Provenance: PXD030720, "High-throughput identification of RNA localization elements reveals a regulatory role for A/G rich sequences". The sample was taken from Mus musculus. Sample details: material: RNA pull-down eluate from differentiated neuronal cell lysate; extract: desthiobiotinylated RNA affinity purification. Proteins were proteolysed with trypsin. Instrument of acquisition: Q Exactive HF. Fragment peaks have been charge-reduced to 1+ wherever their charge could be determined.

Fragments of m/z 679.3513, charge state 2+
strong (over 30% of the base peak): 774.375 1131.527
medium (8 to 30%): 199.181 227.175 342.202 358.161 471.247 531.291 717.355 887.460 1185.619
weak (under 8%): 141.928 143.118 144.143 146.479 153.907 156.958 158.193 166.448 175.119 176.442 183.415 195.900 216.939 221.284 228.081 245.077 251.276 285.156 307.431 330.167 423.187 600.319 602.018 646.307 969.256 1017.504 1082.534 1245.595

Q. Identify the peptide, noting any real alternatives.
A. ILDEIGADVQER - very strong, 99%

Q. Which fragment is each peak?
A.
175.12 → y1+
531.29 → y4+
717.36 → y6+
774.38 → y7+
887.46 → y8+
1131.53 → y10+
227.18 → b2+
342.20 → b3+
471.25 → b4+
199.18 → a2+
245.08 → internal DE
358.16 → internal LDE

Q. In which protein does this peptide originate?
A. Pyrroline-5-carboxylate reductase 2 (Pycr2, Q922Q4), residues 78 to 89.

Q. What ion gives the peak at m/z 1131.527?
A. m/z: 1131.527 | Ion: y10+ | Description: the last 10 residues (DEIGADVQER), charge 1+

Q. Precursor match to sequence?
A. -0.3 ppm, based on a calculated m/z of 679.3515.

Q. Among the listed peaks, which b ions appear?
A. b2, b3 and b4.